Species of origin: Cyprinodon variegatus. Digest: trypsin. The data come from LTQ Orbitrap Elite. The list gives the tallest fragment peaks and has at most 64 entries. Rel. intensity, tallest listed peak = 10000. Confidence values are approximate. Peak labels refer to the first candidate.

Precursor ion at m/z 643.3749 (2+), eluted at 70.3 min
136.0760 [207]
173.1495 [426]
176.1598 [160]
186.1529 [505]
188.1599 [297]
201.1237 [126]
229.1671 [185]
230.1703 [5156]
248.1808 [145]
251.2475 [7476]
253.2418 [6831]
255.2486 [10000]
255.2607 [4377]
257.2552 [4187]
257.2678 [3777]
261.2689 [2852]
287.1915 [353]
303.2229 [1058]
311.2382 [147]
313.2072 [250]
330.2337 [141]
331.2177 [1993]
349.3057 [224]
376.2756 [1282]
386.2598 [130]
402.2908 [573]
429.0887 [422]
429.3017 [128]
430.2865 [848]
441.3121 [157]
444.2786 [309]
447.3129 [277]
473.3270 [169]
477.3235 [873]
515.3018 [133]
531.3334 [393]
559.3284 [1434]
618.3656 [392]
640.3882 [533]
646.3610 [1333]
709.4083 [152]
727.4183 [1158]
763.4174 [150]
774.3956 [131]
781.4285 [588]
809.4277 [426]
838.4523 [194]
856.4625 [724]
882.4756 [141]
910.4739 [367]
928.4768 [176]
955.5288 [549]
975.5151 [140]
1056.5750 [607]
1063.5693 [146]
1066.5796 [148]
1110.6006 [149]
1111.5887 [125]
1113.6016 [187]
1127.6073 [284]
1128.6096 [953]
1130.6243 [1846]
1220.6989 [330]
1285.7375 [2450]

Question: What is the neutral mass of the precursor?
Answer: The calculation (m/z − 1.00728) × 2 returns 1284.735 Da.

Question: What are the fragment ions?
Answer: 376.2756 = y1, 477.3235 = y2, 640.3882 = y3, 727.4183 = y4, 856.4625 = y5, 955.5288 = y6, 331.2177 = b1, 430.2865 = b2, 559.3284 = b3, 646.3610 = b4, 809.4277 = b5, 910.4739 = b6, 709.4083 = y4-18, 838.4523 = y5-18, 303.2229 = a1, 402.2908 = a2, 531.3334 = a3, 618.3656 = a4, 781.4285 = a5, 882.4756 = a6, 1285.7375 = parent, 136.0760 = immonium Y, 230.1703 = whole tag

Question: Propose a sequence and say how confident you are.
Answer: [+229.1629]-TVESYTK[+229.1629], 99%